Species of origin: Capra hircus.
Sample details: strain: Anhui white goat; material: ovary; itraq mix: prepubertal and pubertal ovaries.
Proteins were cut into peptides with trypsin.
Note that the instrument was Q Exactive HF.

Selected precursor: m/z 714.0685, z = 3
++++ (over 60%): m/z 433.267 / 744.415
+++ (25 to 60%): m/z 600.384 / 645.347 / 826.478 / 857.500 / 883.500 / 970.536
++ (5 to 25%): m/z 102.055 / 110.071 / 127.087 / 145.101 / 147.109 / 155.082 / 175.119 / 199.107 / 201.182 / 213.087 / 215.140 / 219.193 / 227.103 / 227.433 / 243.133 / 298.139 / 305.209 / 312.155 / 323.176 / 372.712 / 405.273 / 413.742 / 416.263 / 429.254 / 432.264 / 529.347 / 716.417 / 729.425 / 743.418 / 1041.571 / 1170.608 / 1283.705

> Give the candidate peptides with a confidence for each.
(+304.21)-QPDVILEASGPEAIQIR
ID confidence: 99%

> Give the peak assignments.
m/z 102.055: immonium E
m/z 127.087: int(GP-CO)
m/z 155.082: int(GP)
m/z 175.119: y1
m/z 199.107: int(PE-CO)
m/z 213.087: int(PD)
m/z 215.140: int(LE-CO)
m/z 227.103: int(PE)
m/z 243.133: int(LE)
m/z 298.139: int(PEA)
m/z 312.155: int(PDV)
m/z 405.273: a1
m/z 413.742: y7 2+
m/z 416.263: y3
m/z 433.267: b1
m/z 529.347: y4
m/z 600.384: y5
m/z 645.347: b3
m/z 729.425: y6
m/z 744.415: b4
m/z 826.478: y7
m/z 857.500: b5
m/z 883.500: y8
m/z 970.536: y9
m/z 1041.571: y10
m/z 1170.608: y11
m/z 1283.705: y12

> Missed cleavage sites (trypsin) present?
No.

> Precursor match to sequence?
Expected m/z 714.0687; deviation -0.3 ppm.